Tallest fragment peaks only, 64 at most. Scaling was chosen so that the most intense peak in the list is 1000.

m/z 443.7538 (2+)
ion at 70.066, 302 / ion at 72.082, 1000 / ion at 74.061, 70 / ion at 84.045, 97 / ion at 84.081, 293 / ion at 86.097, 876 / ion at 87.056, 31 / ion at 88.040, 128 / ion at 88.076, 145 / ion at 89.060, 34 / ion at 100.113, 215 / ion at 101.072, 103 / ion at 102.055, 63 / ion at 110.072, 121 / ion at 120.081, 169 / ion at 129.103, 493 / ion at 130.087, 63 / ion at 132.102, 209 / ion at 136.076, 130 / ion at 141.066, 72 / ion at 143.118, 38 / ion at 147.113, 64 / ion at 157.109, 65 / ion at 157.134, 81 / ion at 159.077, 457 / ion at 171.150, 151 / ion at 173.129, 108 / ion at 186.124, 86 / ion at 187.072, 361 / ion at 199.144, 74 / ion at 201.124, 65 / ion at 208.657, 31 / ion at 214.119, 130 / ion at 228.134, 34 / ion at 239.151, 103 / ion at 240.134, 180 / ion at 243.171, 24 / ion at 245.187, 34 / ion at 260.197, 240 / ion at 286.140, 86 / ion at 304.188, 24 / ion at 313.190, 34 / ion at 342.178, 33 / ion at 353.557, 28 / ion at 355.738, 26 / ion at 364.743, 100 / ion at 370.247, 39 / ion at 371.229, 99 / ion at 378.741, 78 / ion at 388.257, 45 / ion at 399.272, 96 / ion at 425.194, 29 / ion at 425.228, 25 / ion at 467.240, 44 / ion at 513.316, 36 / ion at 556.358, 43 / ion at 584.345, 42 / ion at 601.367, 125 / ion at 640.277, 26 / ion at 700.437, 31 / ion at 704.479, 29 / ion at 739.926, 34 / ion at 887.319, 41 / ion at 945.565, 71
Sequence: DAVNVQKI [high]
Chemical formula: C38H67N11O13
Monoisotopic mass: 885.4920 Da
Error: +1.2 ppm
Share of listed intensity explained: 56%
Bond coverage: 5 of 7
Protein's organism: Homo sapiens
Stretches of unproven order: D1-A2, N4-V5
Fragment ions: V immonium 72.082, Q-NH3 immonium 84.045, K-NH3 immonium 84.081, L/I immonium 86.097, N immonium 87.056, a1 88.040, Q immonium 101.072, y1 132.102, a2 159.077, internal-VN-CO 186.124, b2 187.072, internal-VN 214.119, internal-VQ 228.134, y2-NH3 243.171, y2 260.197, b3 286.140, internal-VNV 313.190, internal-NVQ 342.178, y3-H2O 370.247, y3-NH3 371.229, y3 388.257, y5-NH3 584.345, y5 601.367, y6 700.437

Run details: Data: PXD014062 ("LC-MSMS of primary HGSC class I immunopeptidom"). The sample was prepared from Homo sapiens. Tumor homogenized in CHAPS lysis buffer; MHC class I peptides immunoprecipitated with W6/32 antibody beads, dried; nano-LC C18 56-min gradient on Q Exactive HF, data-dependent top-20 MS/MS. Conditions of this sample: material: ovarian tumor tissue; clinical group: high-grade serous ovarian carcinoma; extract: MHC class I immunoprecipitated peptides (W6/32). There was no protease digestion in this experiment. Instrument used: Q Exactive HF.